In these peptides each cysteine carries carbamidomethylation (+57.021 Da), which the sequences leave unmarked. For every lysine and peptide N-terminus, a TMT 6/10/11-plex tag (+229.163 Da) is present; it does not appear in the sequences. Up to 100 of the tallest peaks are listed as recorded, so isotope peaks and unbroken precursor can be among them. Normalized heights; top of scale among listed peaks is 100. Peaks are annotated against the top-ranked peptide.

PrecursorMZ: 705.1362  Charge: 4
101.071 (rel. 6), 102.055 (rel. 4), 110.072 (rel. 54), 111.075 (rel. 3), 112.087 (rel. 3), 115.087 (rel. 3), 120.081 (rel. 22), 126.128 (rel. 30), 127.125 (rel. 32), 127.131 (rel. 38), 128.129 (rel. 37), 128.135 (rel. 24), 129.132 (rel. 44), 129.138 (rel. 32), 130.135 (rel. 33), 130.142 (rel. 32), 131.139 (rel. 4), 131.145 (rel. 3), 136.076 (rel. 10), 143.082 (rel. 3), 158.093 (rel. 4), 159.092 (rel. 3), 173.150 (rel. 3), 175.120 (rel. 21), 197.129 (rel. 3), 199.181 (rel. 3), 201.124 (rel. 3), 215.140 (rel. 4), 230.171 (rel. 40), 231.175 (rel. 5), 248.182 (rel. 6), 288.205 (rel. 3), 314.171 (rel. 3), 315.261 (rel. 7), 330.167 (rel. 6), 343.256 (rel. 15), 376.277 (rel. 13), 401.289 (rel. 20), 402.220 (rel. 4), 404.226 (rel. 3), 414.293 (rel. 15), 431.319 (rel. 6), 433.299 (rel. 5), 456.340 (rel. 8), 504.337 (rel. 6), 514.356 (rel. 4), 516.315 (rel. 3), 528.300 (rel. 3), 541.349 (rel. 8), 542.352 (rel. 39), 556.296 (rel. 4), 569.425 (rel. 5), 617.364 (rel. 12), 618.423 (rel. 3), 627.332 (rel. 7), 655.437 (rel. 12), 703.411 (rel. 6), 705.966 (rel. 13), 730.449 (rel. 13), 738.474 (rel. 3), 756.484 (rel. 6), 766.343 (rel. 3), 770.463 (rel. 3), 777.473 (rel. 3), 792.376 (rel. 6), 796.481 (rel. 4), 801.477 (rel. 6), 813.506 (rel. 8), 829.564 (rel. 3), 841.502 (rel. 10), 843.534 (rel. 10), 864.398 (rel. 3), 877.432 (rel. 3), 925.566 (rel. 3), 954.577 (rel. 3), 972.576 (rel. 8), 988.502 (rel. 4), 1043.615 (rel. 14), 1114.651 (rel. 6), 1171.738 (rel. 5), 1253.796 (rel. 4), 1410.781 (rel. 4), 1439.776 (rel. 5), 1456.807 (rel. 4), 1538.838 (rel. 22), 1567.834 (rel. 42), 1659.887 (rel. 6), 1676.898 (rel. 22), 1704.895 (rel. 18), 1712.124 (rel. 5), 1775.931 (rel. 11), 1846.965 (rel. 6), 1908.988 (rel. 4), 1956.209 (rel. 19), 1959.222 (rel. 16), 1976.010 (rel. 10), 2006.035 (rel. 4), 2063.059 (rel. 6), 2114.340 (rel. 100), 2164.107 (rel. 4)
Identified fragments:
175.120	y_1+
288.205	y_2+
401.289	y_3+
516.315	y_4+
617.364	y_5+
730.449	y_6+
843.534	y_7+
972.576	y_8+
1043.615	y_9+
1114.651	y_10+
343.256	b_1+
414.293	b_2+
542.352	b_3+
655.437	b_4+
756.484	b_5+
813.506	b_6+
158.093	y_1-NH3+
738.474	b_5-H2O+
796.481	b_6-NH3+
315.261	a_1+
514.356	a_3+
314.171	int AEI
330.167	int ITD
101.071	imm Q
102.055	imm E
110.072	imm H
112.087	imm R-NH3
230.171	intact tag
126.128	reporter
127.125	reporter
127.131	reporter
128.129	reporter
128.135	reporter
129.132	reporter
129.138	reporter
130.135	reporter
130.142	reporter
131.139	reporter
131.145	reporter
111.075	imm H M+1
231.175	intact tag M+1
Candidate peptides: {"IAQITGPPDRCQHAAEIITDLLR": "confident"}
Mass error: -0.5 ppm; Explained intensity: 56%; Protein's organism: Homo sapiens

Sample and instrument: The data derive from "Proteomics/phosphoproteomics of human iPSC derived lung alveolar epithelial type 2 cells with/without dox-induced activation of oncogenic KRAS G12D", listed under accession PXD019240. The biological material was derived from Homo sapiens. Sample details: strain: iPSC line with NKX2-1 GFP and SFTPC tdTomato reporters; material: iPSC-derived alveolar epithelial type 2 cells; genotype: doxycycline-inducible KRAS G12D in AAVS1; extract: whole proteome; tmt mix: doxycycline vs vehicle. Peptides were produced with trypsin as the protease. The spectra were recorded on Q Exactive HF-X. The software merged each recognised isotope cluster into one peak at charge 1.